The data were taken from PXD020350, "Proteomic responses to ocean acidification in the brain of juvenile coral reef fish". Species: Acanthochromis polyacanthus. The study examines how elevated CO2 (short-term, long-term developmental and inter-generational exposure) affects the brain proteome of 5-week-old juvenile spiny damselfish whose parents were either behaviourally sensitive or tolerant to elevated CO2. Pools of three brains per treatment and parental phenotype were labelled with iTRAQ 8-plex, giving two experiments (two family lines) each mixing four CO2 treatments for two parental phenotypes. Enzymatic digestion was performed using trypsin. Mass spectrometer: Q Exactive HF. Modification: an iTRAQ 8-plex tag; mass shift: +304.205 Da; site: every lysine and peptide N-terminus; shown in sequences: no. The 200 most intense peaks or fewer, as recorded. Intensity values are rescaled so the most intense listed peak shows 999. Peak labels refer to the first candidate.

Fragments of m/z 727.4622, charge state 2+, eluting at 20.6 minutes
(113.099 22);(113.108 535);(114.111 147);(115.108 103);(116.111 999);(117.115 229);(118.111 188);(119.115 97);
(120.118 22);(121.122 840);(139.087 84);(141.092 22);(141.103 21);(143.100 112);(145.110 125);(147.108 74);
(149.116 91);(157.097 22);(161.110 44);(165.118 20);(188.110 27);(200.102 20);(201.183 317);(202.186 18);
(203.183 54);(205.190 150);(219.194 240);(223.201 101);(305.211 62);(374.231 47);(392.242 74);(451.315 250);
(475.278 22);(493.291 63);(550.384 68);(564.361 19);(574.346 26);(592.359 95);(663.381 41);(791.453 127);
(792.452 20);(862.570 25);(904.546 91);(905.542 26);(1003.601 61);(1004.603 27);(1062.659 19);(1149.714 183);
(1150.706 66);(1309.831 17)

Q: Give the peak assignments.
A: 113.108 = reporter; 114.111 = reporter; 115.108 = reporter; 116.111 = reporter; 117.115 = reporter; 118.111 = reporter; 119.115 = reporter; 120.118 = reporter; 121.122 = reporter; 305.211 = intact tag; 392.242 = b1+; 451.315 = y1+; 475.278 = b2-H2O+; 493.291 = b2+; 550.384 = y2+; 564.361 = a3+; 574.346 = b3-H2O+; 592.359 = b3+; 791.453 = b5+; 792.452 = b5+ isotope; 862.570 = y5+; 1003.601 = b7+; 1004.603 = b7+ isotope

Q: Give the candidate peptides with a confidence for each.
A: STVAQLVK (confident)

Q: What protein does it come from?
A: ATP synthase subunit alpha (A0A3Q1G4F0), residues 255 to 262 (shared; other genes: 2).